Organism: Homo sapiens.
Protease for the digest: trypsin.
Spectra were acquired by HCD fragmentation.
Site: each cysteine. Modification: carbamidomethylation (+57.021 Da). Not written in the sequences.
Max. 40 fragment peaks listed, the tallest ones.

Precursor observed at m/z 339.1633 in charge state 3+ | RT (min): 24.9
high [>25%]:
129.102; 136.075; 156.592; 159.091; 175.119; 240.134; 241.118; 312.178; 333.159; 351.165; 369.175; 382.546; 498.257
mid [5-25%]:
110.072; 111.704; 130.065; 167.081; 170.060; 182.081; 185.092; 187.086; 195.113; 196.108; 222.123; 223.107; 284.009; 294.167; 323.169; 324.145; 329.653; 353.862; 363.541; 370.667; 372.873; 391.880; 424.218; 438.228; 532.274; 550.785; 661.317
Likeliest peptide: EKEMWHR (0.75)
Interpreted peaks: imm H 110.072; y2++ 156.592; imm W 159.091; y1 175.119; b3-H2O++ 185.092; b2-H2O 240.134; b2-NH3 241.118; y2-H2O 294.167; y2 312.178; int WH 324.145; prec-H2O+++ 333.159; b3-H2O 369.175; y5-H2O++ 370.667; y3 498.257